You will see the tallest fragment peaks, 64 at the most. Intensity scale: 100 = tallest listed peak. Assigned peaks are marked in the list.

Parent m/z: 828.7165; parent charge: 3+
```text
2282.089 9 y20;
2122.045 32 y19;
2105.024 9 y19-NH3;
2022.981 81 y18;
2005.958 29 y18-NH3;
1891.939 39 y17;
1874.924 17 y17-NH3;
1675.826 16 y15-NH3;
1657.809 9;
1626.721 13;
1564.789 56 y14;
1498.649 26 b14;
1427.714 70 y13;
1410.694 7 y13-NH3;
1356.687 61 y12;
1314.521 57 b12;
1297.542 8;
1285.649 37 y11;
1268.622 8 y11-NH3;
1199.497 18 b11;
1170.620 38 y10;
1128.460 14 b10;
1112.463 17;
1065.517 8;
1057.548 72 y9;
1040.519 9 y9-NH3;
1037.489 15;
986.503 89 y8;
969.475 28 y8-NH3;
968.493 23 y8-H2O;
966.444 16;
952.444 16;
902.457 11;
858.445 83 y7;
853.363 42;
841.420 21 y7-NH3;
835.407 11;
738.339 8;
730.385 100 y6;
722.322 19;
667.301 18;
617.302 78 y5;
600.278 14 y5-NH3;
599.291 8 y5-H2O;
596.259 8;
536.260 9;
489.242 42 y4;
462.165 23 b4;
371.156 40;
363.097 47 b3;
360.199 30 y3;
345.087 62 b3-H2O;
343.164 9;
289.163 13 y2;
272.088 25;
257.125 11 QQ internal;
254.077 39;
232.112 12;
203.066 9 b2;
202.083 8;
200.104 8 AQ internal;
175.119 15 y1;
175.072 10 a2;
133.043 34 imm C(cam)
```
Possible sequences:
  DSC(+57.02)VMAQQHAADLAQQLQEANR (99%)
Molecular formula: C99H162N34O37S2
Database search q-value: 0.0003
Protein: Ribosome-binding protein 1-like isoform X1 (LOC113504836, A0A7E5WSG9)
Protein positions: 515-536
Protein's organism: Trichoplusia ni
Residues the ladder does not order: D1-S2, A6-Q8

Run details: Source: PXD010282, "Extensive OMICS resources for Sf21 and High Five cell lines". Species in the dataset: Spodoptera frugiperda and Trichoplusia ni. Experimental condition: strain: High Five; material: cells; extract: tryptic peptides, high pH reversed-phase prefractionated; method: MaxQuant Andromeda peak list, HCD FTMS. Peptides were generated by digestion with trypsin. Where isotope peaks gave a fragment's charge, it was converted to its singly charged m/z.